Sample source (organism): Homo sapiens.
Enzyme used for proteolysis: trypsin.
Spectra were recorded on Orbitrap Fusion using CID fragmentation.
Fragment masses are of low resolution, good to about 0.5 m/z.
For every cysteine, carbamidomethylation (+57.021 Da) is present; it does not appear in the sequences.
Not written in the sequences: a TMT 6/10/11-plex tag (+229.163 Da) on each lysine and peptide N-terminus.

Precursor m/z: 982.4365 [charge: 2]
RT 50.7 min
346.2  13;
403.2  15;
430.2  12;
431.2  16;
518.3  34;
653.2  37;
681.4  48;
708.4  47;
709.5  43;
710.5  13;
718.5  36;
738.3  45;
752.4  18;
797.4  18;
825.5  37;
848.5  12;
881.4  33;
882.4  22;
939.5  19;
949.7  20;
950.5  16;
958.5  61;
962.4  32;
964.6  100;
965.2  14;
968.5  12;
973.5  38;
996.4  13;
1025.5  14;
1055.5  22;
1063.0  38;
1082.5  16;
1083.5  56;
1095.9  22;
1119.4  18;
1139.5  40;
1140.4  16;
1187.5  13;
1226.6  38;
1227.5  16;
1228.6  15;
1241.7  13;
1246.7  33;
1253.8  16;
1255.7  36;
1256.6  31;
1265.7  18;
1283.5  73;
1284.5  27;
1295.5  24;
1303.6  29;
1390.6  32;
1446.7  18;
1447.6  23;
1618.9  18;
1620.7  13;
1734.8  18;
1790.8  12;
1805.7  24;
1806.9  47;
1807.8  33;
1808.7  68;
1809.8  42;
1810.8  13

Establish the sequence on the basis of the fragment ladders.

Precursor: m/z 982.4365; charge: 2+; neutral mass: 1962.858 Da.

In the y series, reading runs from the C-terminus and begins at water plus a proton (19.018):
y ion 346.2: +327.2 = residues not identified by this step
y ion 718.5: +372.3 = tentatively W + W
y ion 881.4: +162.9 = Y
y ion 1025.5: +144.1 = a gap that could be G + S
y ion 1082.5: +57.0 = G
y ion 1139.5: +57.0 = G
y ion 1226.6: +87.1 = S
y ion 1283.5: +56.9 = G
y ion 1446.7: +163.2 = Y
y ion 1620.7: +174.0 = tentatively S + S
Gap between the last y ion and the whole peptide (MH+): 343.2 = tentatively N, or G + G, after taking off the terminal +229.16

The b ions, taken from the N-terminus, build up from a proton (1.007):
b ion 431.2: +430.2 = a gap that could be N + S, after taking off the terminal +229.16
b ion 518.3: +87.1 = S
b ion 681.4: +163.1 = Y
b ion 738.3: +56.9 = G
b ion 825.5: +87.2 = S
b ion 882.4: +56.9 = G
b ion 939.5: +57.1 = G
b ion 996.4: +56.9 = G
b ion 1083.5: +87.1 = S
b ion 1246.7: +163.2 = Y
b ion 1303.6: +56.9 = G
b ion 1390.6: +87.0 = S
b ion 1447.6: +57.0 = G
b ion 1618.9: +171.3 = a gap that could be G + N
Final b -> MH+ less water: 327.0 = residues not identified by this step

b 431.2 plus y 1620.7 differs from the neutral mass plus two protons by 87.0 = S

So far the sequence reads (343.2 Da)SSYGSGGGSYGSG(171.3 Da)(327.2 Da), with masses in place of the unread parts.

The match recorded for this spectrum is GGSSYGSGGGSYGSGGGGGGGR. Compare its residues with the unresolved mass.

343.2 Da is [+229.1629]-GG, whose residues add up to 343.206.
171.3 Da is GGG, whose residues add up to 171.064.
327.2 Da is GGGR, whose residues add up to 327.166.
Peptide mass: 1962.862 Da (calculated).

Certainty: almost certain, 99%
Peak annotations: 346.2 = y4 | 403.2 = y5 or a3 | 431.2 = b3 | 518.3 = b4 | 681.4 = b5 | 718.5 = y10 | 738.3 = b6 | 797.4 = a7 | 825.5 = b7 | 881.4 = y11 | 882.4 = b8 | 939.5 = b9 | 968.5 = y12 or a10 | 973.5 = p-H2O++ | 996.4 = b10 | 1025.5 = y13 | 1055.5 = a11 | 1082.5 = y14 | 1083.5 = b11 | 1139.5 = y15 | 1140.4 = y15 isotope | 1226.6 = y16 | 1227.5 = y16 isotope | 1246.7 = b12 | 1283.5 = y17 | 1284.5 = y17 isotope | 1303.6 = b13 | 1390.6 = b14 | 1446.7 = y18 | 1447.6 = b15 | 1618.9 = b18 | 1620.7 = y20